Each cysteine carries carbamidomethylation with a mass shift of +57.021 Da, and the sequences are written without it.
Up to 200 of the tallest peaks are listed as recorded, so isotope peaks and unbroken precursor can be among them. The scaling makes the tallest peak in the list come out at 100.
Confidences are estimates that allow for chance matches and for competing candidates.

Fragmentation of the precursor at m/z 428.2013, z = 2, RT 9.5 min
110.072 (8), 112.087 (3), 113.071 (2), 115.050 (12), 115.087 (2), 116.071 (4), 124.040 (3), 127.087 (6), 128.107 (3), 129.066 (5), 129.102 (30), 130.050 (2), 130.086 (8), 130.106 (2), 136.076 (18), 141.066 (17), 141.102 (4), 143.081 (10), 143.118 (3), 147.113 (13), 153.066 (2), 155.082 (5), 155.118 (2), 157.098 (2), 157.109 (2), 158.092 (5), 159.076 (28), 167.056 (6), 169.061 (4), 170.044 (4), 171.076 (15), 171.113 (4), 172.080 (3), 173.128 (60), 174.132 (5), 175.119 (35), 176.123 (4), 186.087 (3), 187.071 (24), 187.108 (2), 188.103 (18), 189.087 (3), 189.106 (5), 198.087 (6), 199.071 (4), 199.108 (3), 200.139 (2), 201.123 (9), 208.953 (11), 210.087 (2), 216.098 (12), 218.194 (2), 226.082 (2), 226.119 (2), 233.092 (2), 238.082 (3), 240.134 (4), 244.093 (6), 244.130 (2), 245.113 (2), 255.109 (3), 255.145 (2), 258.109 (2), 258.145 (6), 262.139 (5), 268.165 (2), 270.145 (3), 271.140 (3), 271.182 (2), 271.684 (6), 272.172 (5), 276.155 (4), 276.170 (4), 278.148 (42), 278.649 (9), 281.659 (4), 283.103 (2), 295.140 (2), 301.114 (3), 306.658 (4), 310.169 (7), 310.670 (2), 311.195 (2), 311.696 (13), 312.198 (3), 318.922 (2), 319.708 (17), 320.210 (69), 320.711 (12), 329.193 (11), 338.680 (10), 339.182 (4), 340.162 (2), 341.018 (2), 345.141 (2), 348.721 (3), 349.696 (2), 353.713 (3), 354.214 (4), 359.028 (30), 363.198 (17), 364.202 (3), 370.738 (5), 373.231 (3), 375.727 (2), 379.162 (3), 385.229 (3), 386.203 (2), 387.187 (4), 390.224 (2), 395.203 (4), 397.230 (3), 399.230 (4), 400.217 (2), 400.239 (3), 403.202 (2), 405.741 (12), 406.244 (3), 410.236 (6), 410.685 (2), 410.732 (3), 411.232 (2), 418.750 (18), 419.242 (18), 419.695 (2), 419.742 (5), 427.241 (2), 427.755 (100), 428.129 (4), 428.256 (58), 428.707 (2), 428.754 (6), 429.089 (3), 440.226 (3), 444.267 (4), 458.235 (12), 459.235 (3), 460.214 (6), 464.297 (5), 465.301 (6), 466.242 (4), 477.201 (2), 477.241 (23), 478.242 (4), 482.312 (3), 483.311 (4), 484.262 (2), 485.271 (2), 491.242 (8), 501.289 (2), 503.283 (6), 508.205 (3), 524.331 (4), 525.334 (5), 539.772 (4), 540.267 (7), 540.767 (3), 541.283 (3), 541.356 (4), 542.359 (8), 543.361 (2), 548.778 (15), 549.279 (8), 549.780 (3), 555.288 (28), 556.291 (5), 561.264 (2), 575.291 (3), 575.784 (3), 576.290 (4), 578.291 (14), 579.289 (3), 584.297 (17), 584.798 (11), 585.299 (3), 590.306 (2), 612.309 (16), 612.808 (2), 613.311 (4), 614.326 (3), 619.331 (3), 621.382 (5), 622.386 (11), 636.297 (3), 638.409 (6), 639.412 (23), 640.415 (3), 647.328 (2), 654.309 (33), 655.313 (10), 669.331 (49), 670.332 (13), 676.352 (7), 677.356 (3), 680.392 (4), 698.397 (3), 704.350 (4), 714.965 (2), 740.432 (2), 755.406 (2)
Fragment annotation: {"175.119": "y1 +R", "276.170": "y2 +T", "363.198": "y3 +S", "477.241": "y4 +N", "578.291": "y5 +T", "115.050": "b2 +GG", "379.162": "b4 +YT", "157.109": "y1-H2O", "158.092": "y1-NH3", "460.214": "y4-NH3", "561.264": "y5-NH3", "112.087": "imm R-NH3", "136.076": "imm Y", "176.123": "y1+i", "364.202": "y3+i", "478.242": "y4+i", "579.289": "y5+i"}
Proposed peptide: GGYTNSTR, probability 0.90
Modified residues: none
Calculated monoisotopic mass: 854.3882 Da
Precursor mass error: -0.2 ppm
Matched intensity: 10%
Bond coverage: 6 of 7
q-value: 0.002
Protein: RNA polymerase II degradation factor 1 (A0A0F7SML3)
Location: 133-140
Organism: Phaffia rhodozyma
Measured neutral mass: 854.388 Da
Order taken from the database: none

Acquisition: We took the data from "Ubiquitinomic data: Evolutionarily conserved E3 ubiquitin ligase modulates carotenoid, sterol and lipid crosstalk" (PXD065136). The biological material was derived from Phaffia rhodozyma. Recorded for this sample: strain: CBS 6938; material: cells; time: 12 h culture; extract: K-ε-GG ubiquitin remnant peptide enrichment. Proteolysis: trypsin. Run on Q Exactive HF-X, fragmented with HCD.